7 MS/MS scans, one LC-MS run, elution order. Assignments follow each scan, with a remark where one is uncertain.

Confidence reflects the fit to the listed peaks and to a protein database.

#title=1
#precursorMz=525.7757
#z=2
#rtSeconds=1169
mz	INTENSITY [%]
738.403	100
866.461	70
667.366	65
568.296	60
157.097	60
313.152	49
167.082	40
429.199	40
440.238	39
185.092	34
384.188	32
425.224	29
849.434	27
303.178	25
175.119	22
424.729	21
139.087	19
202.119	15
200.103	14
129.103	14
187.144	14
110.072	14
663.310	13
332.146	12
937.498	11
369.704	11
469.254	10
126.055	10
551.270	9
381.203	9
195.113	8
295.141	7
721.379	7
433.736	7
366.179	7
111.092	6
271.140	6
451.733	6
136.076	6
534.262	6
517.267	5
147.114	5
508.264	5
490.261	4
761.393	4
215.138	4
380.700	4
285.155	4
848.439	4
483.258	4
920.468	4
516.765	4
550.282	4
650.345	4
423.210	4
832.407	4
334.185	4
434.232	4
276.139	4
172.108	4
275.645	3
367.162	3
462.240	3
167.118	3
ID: (ac)-AAQAVQHGAR
Chance of being right: 75%
Alternative assignments: something unlisted 25%
Peaks accounted for: y1 (175.119), y3 (303.178), y4 (440.238), y5 (568.296), y6 (667.366), y6^2 (334.185), y7 (738.403), y7^2 (369.704), y8 (866.461), y8^2 (433.736), y9 (937.498), y9^2 (469.254), b2 (185.092), b3 (313.152), b4 (384.188), b5 (483.258), y4-NH3 (423.210), y5-NH3 (551.270), y5-NH3^2 (276.139), y7-NH3 (721.379), y8-NH3 (849.434), y8-NH3^2 (425.224), y9-NH3 (920.468), b2-H2O (167.082), b3-H2O (295.141), b4-H2O (366.179), b4-NH3 (367.162), a2 (157.097), a3 (285.155), p-NH3^2 (517.267), int(AQ-CO) (172.108), int(AQ) (200.103), int(AQA) (271.140), imm H (110.072)

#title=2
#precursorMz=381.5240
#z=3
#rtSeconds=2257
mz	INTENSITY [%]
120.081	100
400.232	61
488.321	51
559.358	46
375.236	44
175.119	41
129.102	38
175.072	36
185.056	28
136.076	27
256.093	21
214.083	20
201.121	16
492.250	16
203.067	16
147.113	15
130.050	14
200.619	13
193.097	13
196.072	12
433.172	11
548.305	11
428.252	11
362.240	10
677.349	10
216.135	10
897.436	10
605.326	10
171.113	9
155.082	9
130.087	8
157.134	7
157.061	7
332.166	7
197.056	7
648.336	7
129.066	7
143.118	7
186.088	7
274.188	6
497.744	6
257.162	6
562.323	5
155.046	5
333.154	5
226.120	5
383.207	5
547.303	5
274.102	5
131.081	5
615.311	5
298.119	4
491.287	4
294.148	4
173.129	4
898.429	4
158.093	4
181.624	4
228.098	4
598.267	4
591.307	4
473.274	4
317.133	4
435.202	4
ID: FPGYDAESKK picked at isotope +1
Chance of being right: 95%
Peaks accounted for: y1 (147.113), y3 (362.240), y3^2 (181.624), y4 (491.287), y5 (562.323), y6 (677.349), y8 (897.436), y9^2 (497.744), y9^3 (332.166), y1-H2O (129.102), y1-NH3 (130.087), y4-H2O (473.274), int(PGYD) (433.172), imm F (120.081), imm Y (136.076)

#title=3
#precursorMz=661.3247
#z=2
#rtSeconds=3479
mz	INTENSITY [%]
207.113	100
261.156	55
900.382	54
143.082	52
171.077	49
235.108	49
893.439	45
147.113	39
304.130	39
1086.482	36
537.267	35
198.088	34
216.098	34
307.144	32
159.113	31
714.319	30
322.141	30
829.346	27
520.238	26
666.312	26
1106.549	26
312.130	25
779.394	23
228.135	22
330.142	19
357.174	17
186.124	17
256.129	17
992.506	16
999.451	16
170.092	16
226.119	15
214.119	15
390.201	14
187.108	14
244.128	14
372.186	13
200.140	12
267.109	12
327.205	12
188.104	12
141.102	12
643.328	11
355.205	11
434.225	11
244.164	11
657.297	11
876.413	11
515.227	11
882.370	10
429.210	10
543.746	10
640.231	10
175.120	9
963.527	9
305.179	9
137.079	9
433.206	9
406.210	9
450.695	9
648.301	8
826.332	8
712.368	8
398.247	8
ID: (cam)-GTNVNLEFENK
Chance of being right: 70%
Alternative assignments: something unlisted 30%
Peaks accounted for: y1 (147.113), y2 (261.156), y3 (390.201), y4 (537.267), y5 (666.312), y6 (779.394), y7 (893.439), y8 (992.506), y9 (1106.549), b2 (216.098), b3 (330.142), b4 (429.210), y2-NH3 (244.128), y3-H2O (372.186), y4-NH3 (520.238), y5-H2O (648.301), y7-NH3 (876.413), b2-H2O (198.088), b3-H2O (312.130), a2 (188.104), int(VNL) (327.205)

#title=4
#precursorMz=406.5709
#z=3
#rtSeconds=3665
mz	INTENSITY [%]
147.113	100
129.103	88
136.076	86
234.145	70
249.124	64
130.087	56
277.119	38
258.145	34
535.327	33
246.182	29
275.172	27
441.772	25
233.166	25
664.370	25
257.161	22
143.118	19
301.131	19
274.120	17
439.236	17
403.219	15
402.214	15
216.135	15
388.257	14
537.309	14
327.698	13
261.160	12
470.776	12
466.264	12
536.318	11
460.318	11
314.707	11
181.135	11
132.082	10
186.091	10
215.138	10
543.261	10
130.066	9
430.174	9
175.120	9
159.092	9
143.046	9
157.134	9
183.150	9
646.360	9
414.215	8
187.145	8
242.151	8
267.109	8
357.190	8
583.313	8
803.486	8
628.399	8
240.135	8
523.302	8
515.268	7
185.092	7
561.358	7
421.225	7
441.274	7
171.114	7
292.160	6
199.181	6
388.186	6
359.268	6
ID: LYHEITTLVK picked at isotope +1
Chance of being right: 99%
Peaks accounted for: y1 (147.113), y2 (246.182), y3 (359.268), y4 (460.318), y5 (561.358), y7 (803.486), y8^2 (470.776), b3 (414.215), b4 (543.261), y1-H2O (129.103), y1-NH3 (130.087), int(YHE) (430.174), imm Y (136.076)

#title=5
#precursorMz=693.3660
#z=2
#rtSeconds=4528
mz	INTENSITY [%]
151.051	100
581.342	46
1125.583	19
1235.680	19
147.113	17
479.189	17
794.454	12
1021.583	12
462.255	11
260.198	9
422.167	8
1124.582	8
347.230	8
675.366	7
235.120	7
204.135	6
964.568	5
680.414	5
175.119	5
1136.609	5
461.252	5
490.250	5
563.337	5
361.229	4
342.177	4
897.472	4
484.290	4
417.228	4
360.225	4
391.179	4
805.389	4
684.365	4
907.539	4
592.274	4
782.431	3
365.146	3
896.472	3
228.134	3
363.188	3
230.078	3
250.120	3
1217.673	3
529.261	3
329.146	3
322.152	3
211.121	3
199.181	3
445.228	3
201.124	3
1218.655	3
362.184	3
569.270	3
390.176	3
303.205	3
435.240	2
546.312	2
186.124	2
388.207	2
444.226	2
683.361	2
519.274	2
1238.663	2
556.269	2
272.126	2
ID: no peptide assigned

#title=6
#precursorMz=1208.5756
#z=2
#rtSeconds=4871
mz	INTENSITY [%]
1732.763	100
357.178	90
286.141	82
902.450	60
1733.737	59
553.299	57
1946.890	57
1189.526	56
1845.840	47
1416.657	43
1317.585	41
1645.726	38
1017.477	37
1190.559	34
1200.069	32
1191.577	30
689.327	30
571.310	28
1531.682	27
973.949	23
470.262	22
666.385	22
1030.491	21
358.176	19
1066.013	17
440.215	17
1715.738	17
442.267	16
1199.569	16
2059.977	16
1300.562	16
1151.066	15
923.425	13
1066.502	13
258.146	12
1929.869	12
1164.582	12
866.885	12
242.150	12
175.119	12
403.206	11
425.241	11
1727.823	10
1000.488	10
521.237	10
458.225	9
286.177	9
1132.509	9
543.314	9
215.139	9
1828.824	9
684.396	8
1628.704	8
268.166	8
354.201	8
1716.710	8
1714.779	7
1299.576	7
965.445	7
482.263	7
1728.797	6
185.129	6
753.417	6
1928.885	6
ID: DGLALTLSNDVQGDDGRPAYGD(-h2o)GK
Chance of being right: 85%
Alternative assignments: something unlisted 15%
Peaks accounted for: y4 (358.176), y5 (521.237), y7 (689.327), y9 (902.450), y10 (1017.477), y11 (1132.509), y12 (1189.526), y13 (1317.585), y14 (1416.657), y15 (1531.682), y16 (1645.726), y17 (1732.763), y17^2 (866.885), y18 (1845.840), y18^2 (923.425), y19 (1946.890), y19^2 (973.949), y20 (2059.977), y20^2 (1030.491), y21^2 (1066.013), y23^2 (1151.066), b3 (286.141), b4 (357.178), b5 (470.262), b6 (571.310), b7 (684.396), b17 (1727.823), y13-H2O (1299.576), y13-NH3 (1300.562), y16-NH3 (1628.704), y17-NH3 (1715.738), y18-NH3 (1828.824), y19-H2O (1928.885), y19-NH3 (1929.869), b6-H2O (553.299), b7-H2O (666.385), b8-H2O (753.417), a3 (258.146), a5 (442.267), a6 (543.314), p-H2O^2 (1199.569), p-NH3^2 (1200.069), int(LA) (185.129), int(LT) (215.139), int(GLA) (242.150), int(ALT-H2O) (268.166), int(ALT) (286.177)

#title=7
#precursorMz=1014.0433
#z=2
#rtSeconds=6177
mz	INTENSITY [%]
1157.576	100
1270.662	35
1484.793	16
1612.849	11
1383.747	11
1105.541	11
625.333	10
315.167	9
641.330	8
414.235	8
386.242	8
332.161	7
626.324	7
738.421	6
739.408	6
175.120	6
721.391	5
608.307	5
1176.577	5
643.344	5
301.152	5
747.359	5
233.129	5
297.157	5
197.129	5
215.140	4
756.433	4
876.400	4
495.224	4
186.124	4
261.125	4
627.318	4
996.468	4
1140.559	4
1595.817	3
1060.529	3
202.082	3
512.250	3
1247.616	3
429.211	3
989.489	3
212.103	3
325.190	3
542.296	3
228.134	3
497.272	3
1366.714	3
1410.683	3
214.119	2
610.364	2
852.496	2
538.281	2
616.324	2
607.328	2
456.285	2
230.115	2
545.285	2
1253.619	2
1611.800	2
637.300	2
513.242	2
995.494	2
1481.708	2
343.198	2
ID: ISNVQTIIPALEMANQQR picked at isotope +1
Chance of being right: 99%
Peaks accounted for: y1 (175.120), y4 (545.285), y5 (616.324), y6 (747.359), y7 (876.400), y8 (989.489), y9 (1060.529), y10 (1157.576), y11 (1270.662), y12 (1383.747), y13 (1484.793), y14 (1612.849), b3 (315.167), b4 (414.235), b5 (542.296), b6 (643.344), b7 (756.433), y10-NH3 (1140.559), y11-NH3^2 (627.318), y12-NH3 (1366.714), b3-H2O (297.157), b6-H2O (625.333), b6-NH3 (626.324), b7-H2O (738.421), b7-NH3 (739.408), a4 (386.242), int(NV-CO) (186.124), int(TI-H2O) (197.129), int(SN) (202.082), int(QT-H2O) (212.103), int(NV) (214.119), int(TI) (215.140), int(VQ) (228.134), int(QT) (230.115), int(SNV) (301.152), int(QTI-H2O) (325.190), int(QTI) (343.198), int(SNVQ) (429.211), int(QTII) (456.285)

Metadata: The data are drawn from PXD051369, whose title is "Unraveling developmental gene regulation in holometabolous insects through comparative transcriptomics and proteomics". Species sampled: Bombyx mori. Sample details: material: whole animal; time: pupa, day 3 post-pupation; stage: pupa. Digestion enzyme: trypsin. The peptide ions were fragmented by HCD; the mass spectrometer was Orbitrap Exploris 480.